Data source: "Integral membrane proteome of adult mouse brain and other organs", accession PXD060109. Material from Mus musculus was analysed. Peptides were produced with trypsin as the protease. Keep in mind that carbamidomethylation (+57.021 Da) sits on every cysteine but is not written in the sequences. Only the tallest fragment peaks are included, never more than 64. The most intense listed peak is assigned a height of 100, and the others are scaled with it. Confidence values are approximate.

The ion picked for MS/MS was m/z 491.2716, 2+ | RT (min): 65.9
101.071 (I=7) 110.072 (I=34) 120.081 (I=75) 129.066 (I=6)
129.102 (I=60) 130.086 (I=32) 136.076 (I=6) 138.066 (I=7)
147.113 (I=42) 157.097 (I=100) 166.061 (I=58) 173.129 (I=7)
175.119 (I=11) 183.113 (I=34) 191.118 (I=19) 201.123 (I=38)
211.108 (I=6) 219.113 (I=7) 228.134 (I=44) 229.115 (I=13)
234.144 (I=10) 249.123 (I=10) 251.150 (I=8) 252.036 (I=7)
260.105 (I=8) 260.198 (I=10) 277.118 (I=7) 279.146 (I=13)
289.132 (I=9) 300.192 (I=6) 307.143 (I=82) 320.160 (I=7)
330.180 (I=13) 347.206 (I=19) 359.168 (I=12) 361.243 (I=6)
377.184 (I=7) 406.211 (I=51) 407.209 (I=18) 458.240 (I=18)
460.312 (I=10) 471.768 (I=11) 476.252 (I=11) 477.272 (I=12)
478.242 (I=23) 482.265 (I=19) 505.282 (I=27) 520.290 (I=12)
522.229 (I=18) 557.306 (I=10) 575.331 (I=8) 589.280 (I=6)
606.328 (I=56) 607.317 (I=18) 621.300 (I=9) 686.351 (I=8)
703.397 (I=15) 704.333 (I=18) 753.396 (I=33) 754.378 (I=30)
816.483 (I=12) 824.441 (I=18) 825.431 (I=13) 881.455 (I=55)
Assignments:
147.113	y1
260.198	y2
361.243	y3
460.312	y4
575.331	y5
703.397	y6
816.483	y7
166.061	b1
279.146	b2
407.209	b3
522.229	b4
621.300	b5
129.102	y1-H2O
130.086	y1-NH3
704.333	b6-H2O
138.066	a1
251.150	a2
482.265	prec-H2O++
101.071	imm Q
110.072	imm H
Candidates, best first:
1. [Formyl]-HLQDVTLK (strong)
Chemical formula: C43H72N12O14; Theoretical neutral mass: 980.5291 Da; Precursor mass error: -0.5 ppm; Intensity explained: 29%; Backbone bonds with an ion: 7 of 7; Precursor neutral mass: 980.529 Da; Order not fixed by the main ion series: none